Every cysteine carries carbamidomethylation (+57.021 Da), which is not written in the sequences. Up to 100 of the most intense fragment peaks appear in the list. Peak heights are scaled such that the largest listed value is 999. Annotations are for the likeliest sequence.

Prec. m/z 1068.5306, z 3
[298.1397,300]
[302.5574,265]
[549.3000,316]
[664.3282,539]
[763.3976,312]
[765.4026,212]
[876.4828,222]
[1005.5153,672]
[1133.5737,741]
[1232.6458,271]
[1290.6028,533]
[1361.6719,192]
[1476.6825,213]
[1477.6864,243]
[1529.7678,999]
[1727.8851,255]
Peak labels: 549.3000 is y5, 664.3282 is y6 +D, 763.3976 is y7 +V, 876.4828 is y8 +L, 1005.5153 is y9 +E, 1133.5737 is y10 +Q, 1232.6458 is y11 +V, 1361.6719 is y12 +E, 1529.7678 is y14 +PA, 765.4026 is y14^2, 1727.8851 is y16 +PT, 1290.6028 is b12, 1476.6825 is b13 +W, 298.1397 is int(PAE), 1477.6864 is b13+i
Matches: {"GTDGEDVFLKDIWPTPAEVQELVDSSISR": "strong, 90%"}
Molecular formula: C141H219N35O50 | Matched intensity: 96% | Cleavages seen: 11 of 28 | Precursor neutral mass: 3202.570 Da | Stretches of unproven order: G1-I12, P14-T15, P16-A17, S25-R29

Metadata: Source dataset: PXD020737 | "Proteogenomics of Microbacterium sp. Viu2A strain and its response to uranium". The sample originates from Microbacterium sp. Proteins separated briefly by SDS-PAGE, excised as polyacrylamide bands, trypsin-digested; peptides analysed by nanoLC-MS/MS on a Q Exactive HF with a 180-min gradient. The sample: strain: Viu2A. The digesting enzyme was trypsin. Instrument = Q Exactive HF.